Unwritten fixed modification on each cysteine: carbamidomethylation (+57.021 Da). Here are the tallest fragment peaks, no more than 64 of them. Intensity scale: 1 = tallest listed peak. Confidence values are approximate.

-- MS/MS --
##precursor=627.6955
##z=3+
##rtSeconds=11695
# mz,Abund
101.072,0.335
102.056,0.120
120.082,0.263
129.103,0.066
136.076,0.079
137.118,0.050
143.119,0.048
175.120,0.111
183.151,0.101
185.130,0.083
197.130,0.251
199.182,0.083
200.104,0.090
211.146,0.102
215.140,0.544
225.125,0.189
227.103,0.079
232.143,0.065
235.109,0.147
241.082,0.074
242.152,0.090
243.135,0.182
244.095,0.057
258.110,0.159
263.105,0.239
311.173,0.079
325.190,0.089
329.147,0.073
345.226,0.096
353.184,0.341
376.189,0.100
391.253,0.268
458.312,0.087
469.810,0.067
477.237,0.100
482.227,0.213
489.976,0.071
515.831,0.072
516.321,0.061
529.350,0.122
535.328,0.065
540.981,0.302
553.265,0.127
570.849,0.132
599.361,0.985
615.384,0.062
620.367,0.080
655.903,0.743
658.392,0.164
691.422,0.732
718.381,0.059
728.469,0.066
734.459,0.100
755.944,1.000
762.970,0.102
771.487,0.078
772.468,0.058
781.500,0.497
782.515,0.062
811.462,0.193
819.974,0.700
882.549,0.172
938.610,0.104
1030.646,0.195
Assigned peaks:
- 101.07: immonium Q
- 102.06: a1
- 175.12: y1
- 185.13: int. AL
- 215.14: a2
- 225.13: b2-18
- 232.14: y2
- 242.15: int. LQ
- 243.14: b2
- 258.11: int. QE
- 329.15: int. QEA
- 345.23: y3
- 353.18: b3-18
- 458.31: y4
- 482.23: b4-18
- 529.35: y5
- 535.33: y10(2+)
- 553.27: b5-18
- 570.85: y11(2+)
- 599.36: y12(2+)
- 655.90: y13(2+)
- 658.39: y6
- 691.42: y14(2+)
- 755.94: y15(2+)
- 811.46: y16-17(2+)
- 819.97: y16(2+)
Interpretation: ELQEALGARAALEALLGR - 0.99
Modified residues: none
Formula: C81H141N25O26
Precursor mass error: +8.9 ppm
Intensity explained: 63%
Backbone bonds with an ion: 13 of 17
Protein match: Synemin (SYNM, O15061)
Protein positions: 119-136
Neutral mass: 1880.065 Da
Order not shown by the fragments: E1-L2, R9-L12

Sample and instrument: The sample was obtained from Homo sapiens. Conditions of this sample: material: prostate tissue (FFPE radical prostatectomy); extract: whole cell protein extract, SAX fractionated; method: Super-SILAC spike-in reference, Q Exactive. Protease: trypsin. Precursors were fragmented using HCD.